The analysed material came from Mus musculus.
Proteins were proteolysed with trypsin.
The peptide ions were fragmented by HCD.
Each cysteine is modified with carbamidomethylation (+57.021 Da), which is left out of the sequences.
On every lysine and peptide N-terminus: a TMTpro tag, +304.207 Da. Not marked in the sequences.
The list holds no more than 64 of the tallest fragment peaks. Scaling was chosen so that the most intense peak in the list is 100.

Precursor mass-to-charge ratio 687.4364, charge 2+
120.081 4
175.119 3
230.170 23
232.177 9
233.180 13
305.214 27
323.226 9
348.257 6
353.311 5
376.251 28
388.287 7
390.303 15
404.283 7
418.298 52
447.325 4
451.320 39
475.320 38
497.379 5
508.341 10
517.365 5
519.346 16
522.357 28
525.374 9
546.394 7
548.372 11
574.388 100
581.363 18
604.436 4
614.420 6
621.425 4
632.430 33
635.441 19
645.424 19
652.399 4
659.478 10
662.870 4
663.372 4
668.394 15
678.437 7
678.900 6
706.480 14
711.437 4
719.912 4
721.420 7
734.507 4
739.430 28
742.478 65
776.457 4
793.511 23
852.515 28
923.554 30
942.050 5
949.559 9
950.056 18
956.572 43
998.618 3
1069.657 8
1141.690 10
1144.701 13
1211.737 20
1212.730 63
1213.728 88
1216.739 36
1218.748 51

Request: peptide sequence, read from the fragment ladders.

Precursor m/z 687.4364 at 2+ works out to 1372.858 Da neutral mass.

y ions: C-terminus first, starting mass water plus a proton (19.018):
y1 451.320: +432.302 = K(+304.21)
y2 522.357: +71.037 = A
y3 635.441: +113.084 = L/I
y4 706.480: +71.039 = A
y5 793.511: +87.031 = S
y6 956.572: +163.061 = Y
Delta (MH+ - last y): 417.29 = L/I with the terminal +304.21

Reading the b ions from the N-terminus, with a proton (1.007) as the start:
b1 418.298: +417.291 = L/I with the terminal +304.21
b2 581.363: +163.065 = Y
b3 668.394: +87.031 = S
b4 739.430: +71.036 = A
b5 852.515: +113.085 = L/I
b6 923.554: +71.039 = A
Remaining mass between the last b ion and MH+ - H2O: 432.30 = K(+304.21)

The matched peptide is LYSALAK, calculated mass 1372.858 Da. The steps do not tell L from I, so the letters chosen there are not shown by the ladders.

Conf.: confident
Fragment matches: 451.320 [y(1) +K], 522.357 [y(2) +A], 635.441 [y(3) +L], 706.480 [y(4) +A], 793.511 [y(5) +S], 956.572 [y(6) +Y], 418.298 [b(1) +L], 581.363 [b(2) +Y], 668.394 [b(3) +S], 739.430 [b(4) +A], 852.515 [b(5) +L], 923.554 [b(6) +A], 721.420 [b(4)-H2O], 390.303 [a(1)], 711.437 [a(4)], 678.437 [prec-H2O^2], 305.214 [intact tag]